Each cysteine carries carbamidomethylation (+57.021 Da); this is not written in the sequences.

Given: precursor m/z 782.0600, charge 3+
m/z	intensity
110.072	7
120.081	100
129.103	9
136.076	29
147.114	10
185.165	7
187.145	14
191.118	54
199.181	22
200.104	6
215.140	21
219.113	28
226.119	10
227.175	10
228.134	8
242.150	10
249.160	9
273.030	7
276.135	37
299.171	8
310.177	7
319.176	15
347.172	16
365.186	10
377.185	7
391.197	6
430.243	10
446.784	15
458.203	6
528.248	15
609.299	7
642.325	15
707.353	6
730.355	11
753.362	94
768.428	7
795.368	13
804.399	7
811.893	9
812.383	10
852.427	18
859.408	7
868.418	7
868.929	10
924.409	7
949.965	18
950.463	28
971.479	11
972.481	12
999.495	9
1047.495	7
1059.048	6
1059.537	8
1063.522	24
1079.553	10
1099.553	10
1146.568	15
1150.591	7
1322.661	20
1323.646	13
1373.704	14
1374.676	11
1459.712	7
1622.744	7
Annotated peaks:
m/z 110.072: imm(H)
m/z 120.081: imm(F)
m/z 129.103: y1-H2O
m/z 136.076: imm(Y)
m/z 147.114: y1
m/z 191.118: a2
m/z 200.104: internal AGA
m/z 219.113: b2
m/z 226.119: internal PQ
m/z 228.134: internal GAV
m/z 276.135: b3
m/z 299.171: internal AGAV
m/z 319.176: a4
m/z 347.172: b4
m/z 365.186: y3
m/z 377.185: y6++
m/z 391.197: internal GAVY
m/z 528.248: y4
m/z 609.299: b6
m/z 730.355: y14++
m/z 753.362: y6
m/z 811.893: y15++
m/z 852.427: y7
m/z 868.418: y16++
m/z 949.965: y17++
m/z 950.463: y17++ iso1
m/z 999.495: y18++
m/z 1063.522: y20++
m/z 1079.553: y10
m/z 1150.591: y11
m/z 1322.661: y13
m/z 1459.712: y14
m/z 1622.744: y15
Best match: FAGAVYIYHGDAGGIVPQYSMK [90%]
PTMs: none | Formula: C109H158N26O30S | Calculated monoisotopic mass: 2343.1358 Da | Precursor mass error: +9.5 ppm | Intensity explained: 67% | Bond coverage: 15 of 21 | Protein: Integrin alpha-9 (ITGA9, Q13797) | Residues: 392-413 | Species: Homo sapiens | Precursor neutral mass: 2343.158 Da | Residues whose order the peaks leave open: F1-A2, G10-D11, G13-I15, P17-Q18, S20-M21

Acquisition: The sample comes from Homo sapiens. For these spectra the fragmentation method was HCD.